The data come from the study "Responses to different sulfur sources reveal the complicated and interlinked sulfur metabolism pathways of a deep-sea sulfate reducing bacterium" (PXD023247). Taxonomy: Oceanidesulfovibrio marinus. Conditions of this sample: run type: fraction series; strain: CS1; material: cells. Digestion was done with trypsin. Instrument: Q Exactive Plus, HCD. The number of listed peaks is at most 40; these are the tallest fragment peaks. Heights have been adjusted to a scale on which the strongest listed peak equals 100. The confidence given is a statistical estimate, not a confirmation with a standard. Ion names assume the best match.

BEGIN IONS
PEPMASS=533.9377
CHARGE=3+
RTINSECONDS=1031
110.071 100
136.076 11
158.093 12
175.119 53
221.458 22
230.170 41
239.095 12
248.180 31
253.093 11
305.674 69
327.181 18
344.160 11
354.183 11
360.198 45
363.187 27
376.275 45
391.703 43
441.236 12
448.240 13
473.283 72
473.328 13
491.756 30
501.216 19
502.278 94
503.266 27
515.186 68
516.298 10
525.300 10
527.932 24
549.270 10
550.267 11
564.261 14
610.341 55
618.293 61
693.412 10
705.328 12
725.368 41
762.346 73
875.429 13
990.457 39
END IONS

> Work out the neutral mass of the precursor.
1598.791 Da, where the mass equals 3 times (m/z − 1.00728).

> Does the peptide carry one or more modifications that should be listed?
Yes, modified as follows: a TMT 6/10/11-plex tag on the N-terminus.

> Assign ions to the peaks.
y1	175.119
y3	360.198
y4	473.283
y5	610.341
y5²⁺	305.674
y6	725.368
y6²⁺	363.187
y8²⁺	448.240
y9²⁺	491.756
y10²⁺	549.270
b3	503.266
b4	618.293
b5	705.328
b6	762.346
b7	875.429
b8	990.457
b9²⁺	564.261
y1-NH3	158.093
y6-H2O²⁺	354.183
precursor-H2O³⁺	527.932
DH internal	253.093
imm(H)	110.071
whole tag	230.170

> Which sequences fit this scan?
{"(+229.16)-SADDSGLDHLNAR": "almost certain"}

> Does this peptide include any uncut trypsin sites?
Missed sites: 0.

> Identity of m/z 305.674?
Ion y5²⁺ is the peak at m/z 305.674: the last 5 residues (HLNAR), charge 2+.